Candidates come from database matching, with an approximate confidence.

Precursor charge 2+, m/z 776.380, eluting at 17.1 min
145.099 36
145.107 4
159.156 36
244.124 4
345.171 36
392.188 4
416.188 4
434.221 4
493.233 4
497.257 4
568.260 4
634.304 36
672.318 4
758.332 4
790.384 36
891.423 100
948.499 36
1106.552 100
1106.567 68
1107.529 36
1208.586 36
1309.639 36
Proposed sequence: TAATTGTGTGVEATGEK (99%)
Modified residues: none | Calculated monoisotopic mass: 1550.7424 Da | Share of listed intensity explained: 61% | Cleavages seen: 8 of 16 | Protein match: Dehydrin (QYE76_006891, A0AAD8RZ53) | Residues: 108-124 | Protein's organism: Lolium multiflorum | Observed mass: 1550.745 Da
Interpreted peaks:
891.42 → y9
1106.55 → y12
145.10 → a2
345.17 → b4
634.30 → y6
790.38 → y8
948.50 → y10
244.12 → b3
434.22 → y4

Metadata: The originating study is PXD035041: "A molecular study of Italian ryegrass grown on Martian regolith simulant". Sample source (organism): Lolium multiflorum. Recorded for this sample: material: root. Cleaved with trypsin. Acquisition instrument: TripleTOF 6600.